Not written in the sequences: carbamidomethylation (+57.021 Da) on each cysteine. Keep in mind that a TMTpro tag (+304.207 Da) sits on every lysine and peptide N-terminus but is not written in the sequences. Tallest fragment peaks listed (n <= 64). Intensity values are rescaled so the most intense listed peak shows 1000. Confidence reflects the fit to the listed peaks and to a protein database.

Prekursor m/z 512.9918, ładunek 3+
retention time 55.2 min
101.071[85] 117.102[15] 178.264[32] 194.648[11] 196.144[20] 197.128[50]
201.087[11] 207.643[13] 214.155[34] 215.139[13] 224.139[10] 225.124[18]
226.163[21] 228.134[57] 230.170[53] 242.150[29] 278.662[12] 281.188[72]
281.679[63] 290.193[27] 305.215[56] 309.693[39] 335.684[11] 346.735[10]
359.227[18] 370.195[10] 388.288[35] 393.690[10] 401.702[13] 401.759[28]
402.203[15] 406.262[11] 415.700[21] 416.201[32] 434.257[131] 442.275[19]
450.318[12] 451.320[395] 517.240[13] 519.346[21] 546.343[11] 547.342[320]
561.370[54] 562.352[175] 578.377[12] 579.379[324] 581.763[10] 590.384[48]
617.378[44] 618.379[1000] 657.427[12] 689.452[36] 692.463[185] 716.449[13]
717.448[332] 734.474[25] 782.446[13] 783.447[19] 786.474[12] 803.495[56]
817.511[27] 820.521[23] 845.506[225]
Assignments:
  451.32 y1+
  226.16 y1++
  579.38 y2+
  290.19 y2++
  692.46 y3+
  346.74 y3++
  820.52 y4+
  434.26 b1+
  547.34 b2+
  618.38 b3+
  717.45 b4+
  845.51 b5+
  561.37 y2-H2O+
  562.35 y2-NH3+
  281.68 y2-NH3++
  803.50 y4-NH3+
  406.26 a1+
  519.35 a2+
  590.38 a3+
  689.45 a4+
  817.51 a5+
  214.16 QI-CO internal
  228.13 VQ internal
  242.15 QI internal
  101.07 imm(Q)
  305.22 whole tag
Best match: ELAVQIQK
Estimated probability: 99%
Mods: only the fixed ones; Calculated monoisotopic mass: 1535.9532 Da; Intensity explained: 83%; Backbone bonds with an ion: 7 of 7; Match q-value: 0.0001

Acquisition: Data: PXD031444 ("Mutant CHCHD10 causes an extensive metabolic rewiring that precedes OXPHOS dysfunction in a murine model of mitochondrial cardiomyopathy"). Species of origin: Mus musculus. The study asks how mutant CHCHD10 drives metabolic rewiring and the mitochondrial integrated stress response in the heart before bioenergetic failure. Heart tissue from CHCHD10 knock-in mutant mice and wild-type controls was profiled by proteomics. Experimental condition: material: heart. Digestion was done with trypsin. The instrument in this experiment was Orbitrap Fusion Lumos; ions were fragmented by HCD.